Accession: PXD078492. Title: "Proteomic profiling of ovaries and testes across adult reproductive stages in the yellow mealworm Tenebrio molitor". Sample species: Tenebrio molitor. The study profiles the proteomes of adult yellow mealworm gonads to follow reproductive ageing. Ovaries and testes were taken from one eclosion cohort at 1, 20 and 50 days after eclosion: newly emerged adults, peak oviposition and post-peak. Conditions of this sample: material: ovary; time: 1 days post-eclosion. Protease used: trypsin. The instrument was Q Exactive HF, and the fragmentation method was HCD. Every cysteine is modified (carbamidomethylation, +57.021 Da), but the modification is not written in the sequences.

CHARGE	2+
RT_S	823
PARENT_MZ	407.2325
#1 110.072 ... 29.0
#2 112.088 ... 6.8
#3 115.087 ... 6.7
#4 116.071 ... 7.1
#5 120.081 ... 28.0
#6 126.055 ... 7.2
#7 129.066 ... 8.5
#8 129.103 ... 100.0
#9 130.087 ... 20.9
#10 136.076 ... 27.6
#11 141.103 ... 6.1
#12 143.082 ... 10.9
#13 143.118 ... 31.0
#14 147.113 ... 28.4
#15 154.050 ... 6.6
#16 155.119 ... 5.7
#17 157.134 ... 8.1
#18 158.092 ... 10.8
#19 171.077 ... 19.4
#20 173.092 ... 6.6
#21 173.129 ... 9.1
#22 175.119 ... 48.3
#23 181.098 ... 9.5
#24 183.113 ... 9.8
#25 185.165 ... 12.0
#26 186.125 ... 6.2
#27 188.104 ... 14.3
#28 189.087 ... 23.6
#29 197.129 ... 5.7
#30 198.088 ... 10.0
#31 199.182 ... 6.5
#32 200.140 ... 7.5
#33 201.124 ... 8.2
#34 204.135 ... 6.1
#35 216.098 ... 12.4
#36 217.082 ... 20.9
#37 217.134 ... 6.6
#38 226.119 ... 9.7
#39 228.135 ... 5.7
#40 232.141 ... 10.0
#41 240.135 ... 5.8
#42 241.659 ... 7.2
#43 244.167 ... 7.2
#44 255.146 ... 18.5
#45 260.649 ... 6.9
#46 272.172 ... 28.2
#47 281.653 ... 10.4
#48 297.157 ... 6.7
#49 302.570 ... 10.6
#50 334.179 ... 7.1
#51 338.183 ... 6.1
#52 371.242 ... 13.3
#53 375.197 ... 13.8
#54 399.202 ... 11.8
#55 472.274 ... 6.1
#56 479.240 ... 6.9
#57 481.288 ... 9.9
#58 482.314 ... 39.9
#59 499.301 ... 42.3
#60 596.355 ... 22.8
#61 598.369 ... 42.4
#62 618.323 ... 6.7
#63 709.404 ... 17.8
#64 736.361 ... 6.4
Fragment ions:
- 175.12: y1
- 272.17: y2
- 371.24: y3
- 499.30: y4
- 598.37: y5
- 216.10: b2
- 158.09: y1-NH3
- 255.15: y2-NH3
- 481.29: y4-H2O
- 198.09: b2-H2O
- 297.16: b3-H2O
- 188.10: a2
- 112.09: R-NH3 immonium
Proposed peptide: NTVQVPR
Conf.: confident, 99%
Modified residues: none
Elemental formula: C34H60N12O11
Theoretical neutral mass: 812.4505 Da
Precursor mass error: -0.0 ppm
Matched intensity: 27%
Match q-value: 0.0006
Organism: Tenebrio molitor
Measured neutral mass: 812.450 Da
Order not shown by the fragments: N1-T2